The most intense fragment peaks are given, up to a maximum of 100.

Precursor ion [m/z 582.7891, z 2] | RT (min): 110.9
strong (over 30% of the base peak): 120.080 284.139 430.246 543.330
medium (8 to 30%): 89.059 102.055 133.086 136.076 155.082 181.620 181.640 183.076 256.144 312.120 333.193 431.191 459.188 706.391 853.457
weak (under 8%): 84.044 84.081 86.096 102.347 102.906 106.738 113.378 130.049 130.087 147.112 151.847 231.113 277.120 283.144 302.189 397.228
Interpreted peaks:
147.112 y1+ +K
333.193 y2+ +W
430.246 y3+ +P
543.330 y4+ +L
706.391 y5+ +Y
853.457 y6+ +F
183.076 b2+ +(pyro)-QA
312.120 b3+ +E
459.188 b4+ +F
130.087 y1-NH3+
84.044 a1+
155.082 a2+
431.191 a4+
256.144 int(PW-CO)
277.120 int(EF)
284.139 int(PW)
84.081 imm K-NH3
86.096 imm L/I
102.055 imm E
120.080 imm F
136.076 imm Y
Interpretation: (pyro)-QAEFYLPWK (confident)
Modified residues: cyclisation to pyroglutamate on the N-terminus; Molecular formula: C59H77N11O14; Monoisotopic mass: 1163.5651 Da; Precursor error: -1.3 ppm; Share of listed intensity explained: 83%; Cleavages seen: 7 of 8; From protein: NADH dehydrogenase [ubiquinone] 1 beta subcomplex subunit 7 (At2g02050, Q9SKC9); Protein positions: 42-50; Protein's organism: Arabidopsis thaliana; Neutral mass: 1163.564 Da; Residues the ladder does not order: Q1-A2

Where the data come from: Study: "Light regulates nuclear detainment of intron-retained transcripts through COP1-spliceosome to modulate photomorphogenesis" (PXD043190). The sample was sourced from Arabidopsis thaliana. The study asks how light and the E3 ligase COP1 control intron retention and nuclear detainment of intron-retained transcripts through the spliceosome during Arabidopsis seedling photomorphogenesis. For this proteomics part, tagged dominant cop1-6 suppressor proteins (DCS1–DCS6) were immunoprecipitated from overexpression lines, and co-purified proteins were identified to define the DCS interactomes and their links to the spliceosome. Proteins were subjected to digestion with trypsin. Spectra were acquired by HCD fragmentation; the instrument was Orbitrap Fusion.